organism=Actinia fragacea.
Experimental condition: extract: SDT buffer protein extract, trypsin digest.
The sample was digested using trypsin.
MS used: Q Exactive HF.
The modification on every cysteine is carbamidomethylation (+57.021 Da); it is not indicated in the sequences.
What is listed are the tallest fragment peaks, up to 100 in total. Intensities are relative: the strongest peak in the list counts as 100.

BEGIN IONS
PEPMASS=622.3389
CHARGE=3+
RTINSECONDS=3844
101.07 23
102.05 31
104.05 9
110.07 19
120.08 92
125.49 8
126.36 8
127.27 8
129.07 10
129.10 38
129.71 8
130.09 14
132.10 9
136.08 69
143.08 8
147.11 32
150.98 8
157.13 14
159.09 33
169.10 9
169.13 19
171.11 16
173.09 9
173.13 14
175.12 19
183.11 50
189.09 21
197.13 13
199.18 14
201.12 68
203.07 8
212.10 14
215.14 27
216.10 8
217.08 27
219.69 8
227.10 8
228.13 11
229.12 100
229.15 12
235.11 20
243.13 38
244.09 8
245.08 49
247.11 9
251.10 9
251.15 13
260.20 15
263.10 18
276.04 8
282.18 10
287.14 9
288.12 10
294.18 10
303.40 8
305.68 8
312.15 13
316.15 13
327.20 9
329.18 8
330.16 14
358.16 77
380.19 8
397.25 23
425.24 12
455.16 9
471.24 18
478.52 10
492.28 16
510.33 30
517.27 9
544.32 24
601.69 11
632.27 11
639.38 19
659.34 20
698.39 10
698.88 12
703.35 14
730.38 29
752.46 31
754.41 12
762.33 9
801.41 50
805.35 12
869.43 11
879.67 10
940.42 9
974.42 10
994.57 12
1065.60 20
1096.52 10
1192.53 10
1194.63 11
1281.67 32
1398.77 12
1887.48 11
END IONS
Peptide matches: {"LDELLSEANQLELHLK": "99%"}
Mods: none
Error: +0.4 ppm
Explained intensity: 35%
Backbone bonds with an ion: 13 of 15
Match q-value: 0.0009
Protein match: Uncharacterized protein LOC116288595 (LOC116288595, A0A6P8HF64)
Position in protein: 144-159
Measured neutral mass: 1863.995 Da
Residues the ladder does not order: L1-D2, N9-Q10
Peak assignments: immonium Q (101.07), immonium E (102.05), immonium H (110.07), y1-H2O (129.10), y1-NH3 (130.09), y1 (147.11), a2 (201.12), b2 (229.12), y2 (260.20), int. SEA (288.12), a3 (330.16), b3 (358.16), int. ELH (380.19), y3 (397.25), b4 (471.24), y4 (510.33), y5 (639.38), y6 (752.46), y8 (994.57), y9 (1065.60), b10-NH3 (1096.52), y10 (1194.63), y11 (1281.67)
Likely also present: TDVMPNFYVAADGLQAR (3+, m/z 623.30): y1 (175.12), b2 (217.08), b3 (316.15), y5 (544.32), y6 (659.34), y7 (730.38), y8 (801.41), b7 (805.35)